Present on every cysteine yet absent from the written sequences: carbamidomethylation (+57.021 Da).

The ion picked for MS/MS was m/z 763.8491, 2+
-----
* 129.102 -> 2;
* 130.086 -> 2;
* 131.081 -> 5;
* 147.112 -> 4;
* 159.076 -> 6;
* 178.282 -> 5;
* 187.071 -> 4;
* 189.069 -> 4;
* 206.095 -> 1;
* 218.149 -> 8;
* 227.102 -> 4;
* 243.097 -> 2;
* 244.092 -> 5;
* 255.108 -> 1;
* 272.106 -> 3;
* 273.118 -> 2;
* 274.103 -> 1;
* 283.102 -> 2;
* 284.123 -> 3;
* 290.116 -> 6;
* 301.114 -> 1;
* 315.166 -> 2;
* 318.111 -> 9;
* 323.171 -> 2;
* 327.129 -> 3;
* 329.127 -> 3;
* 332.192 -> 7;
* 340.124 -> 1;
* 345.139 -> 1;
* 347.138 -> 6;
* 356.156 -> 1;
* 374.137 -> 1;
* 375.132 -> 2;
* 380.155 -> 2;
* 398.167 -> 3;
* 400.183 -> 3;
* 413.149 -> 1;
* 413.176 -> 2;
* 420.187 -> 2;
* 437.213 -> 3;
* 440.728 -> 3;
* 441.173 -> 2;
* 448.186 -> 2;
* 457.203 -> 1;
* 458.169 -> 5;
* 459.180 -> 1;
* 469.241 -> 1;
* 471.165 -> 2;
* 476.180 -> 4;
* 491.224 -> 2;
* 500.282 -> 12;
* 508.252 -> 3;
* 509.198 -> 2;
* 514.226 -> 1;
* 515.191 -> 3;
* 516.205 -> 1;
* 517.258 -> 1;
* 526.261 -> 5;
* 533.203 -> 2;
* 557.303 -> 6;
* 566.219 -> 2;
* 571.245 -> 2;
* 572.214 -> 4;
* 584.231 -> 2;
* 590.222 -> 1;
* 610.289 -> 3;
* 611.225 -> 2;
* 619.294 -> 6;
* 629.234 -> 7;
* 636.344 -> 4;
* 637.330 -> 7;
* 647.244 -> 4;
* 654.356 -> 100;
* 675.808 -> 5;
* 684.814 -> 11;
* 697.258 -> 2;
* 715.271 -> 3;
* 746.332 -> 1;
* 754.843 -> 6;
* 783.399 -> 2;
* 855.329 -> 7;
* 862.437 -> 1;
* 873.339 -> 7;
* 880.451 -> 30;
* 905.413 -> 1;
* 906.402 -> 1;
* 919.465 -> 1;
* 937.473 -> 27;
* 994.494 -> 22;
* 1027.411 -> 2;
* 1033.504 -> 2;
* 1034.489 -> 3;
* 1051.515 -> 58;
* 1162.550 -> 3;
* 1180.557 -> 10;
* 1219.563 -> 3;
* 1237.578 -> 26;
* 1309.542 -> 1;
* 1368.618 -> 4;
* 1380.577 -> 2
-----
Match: SAMGEGGGPEPGPANAK - 0.99
Elemental formula: C62H99N19O24S; Theoretical neutral mass: 1525.6831 Da; Matched intensity: 88%; Cleavages seen: 14 of 16; Protein match: Amyloid beta precursor protein binding family B member 1 (APBB1, O00213); Position in protein: 52-68; Residues whose order the peaks leave open: S1-A2, P13-A14
Peak annotations: 147.11: y1, 218.15: y2, 332.19: y3, 500.28: y5, 557.30: y6, 654.36: y7, 783.40: y8, 880.45: y9, 440.73: y9^2+, 937.47: y10, 469.24: y10^2+, 994.49: y11, 1051.52: y12, 526.26: y12^2+, 1180.56: y13, 1237.58: y14, 619.29: y14^2+, 1368.62: y15, 684.81: y15^2+, 159.08: b2, 290.12: b3, 347.14: b4, 476.18: b5, 533.20: b6, 590.22: b7, 647.24: b8, 873.34: b10, 1027.41: b12, 1309.54: b15, 1380.58: b16, 129.10: y1-H2O, 130.09: y1-NH3, 315.17: y3-NH3, 637.33: y7-NH3, 862.44: y9-H2O, 919.47: y10-H2O, 1033.50: y12-H2O, 1034.49: y12-NH3, 517.26: y12-H2O^2+, 1162.55: y13-H2O, 1219.56: y14-H2O, 610.29: y14-H2O^2+, 675.81: y15-H2O^2+, 272.11: b3-H2O, 329.13: b4-H2O, 458.17: b5-H2O, 515.19: b6-H2O, 572.21: b7-H2O, 629.23: b8-H2O, 855.33: b10-H2O, 131.08: a2, 448.19: a5, 754.84: p-H2O^2+, 187.07: int. GE, 189.07: int. MG, 227.10: int. PE, 244.09: int. GEG, 284.12: int. GPE, 301.11: int. GEGG, 318.11: int. MGE, 323.17: int. PGPA, 375.13: int. MGEG, 437.21: int. PGPAN, 508.25: int. PGPANA

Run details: The origin of the sample is Homo sapiens. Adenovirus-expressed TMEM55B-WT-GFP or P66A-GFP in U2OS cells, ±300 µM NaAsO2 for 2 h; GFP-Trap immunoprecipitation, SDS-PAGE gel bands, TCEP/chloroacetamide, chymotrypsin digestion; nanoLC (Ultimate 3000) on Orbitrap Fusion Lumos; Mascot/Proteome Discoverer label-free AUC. Sample details: strain: U2OS; material: cells; genotype: overexpression of TMEM55B-GFP; extract: GFP immunoprecipitation, gel bands. Instrument: Orbitrap Fusion Lumos (fragmentation by HCD).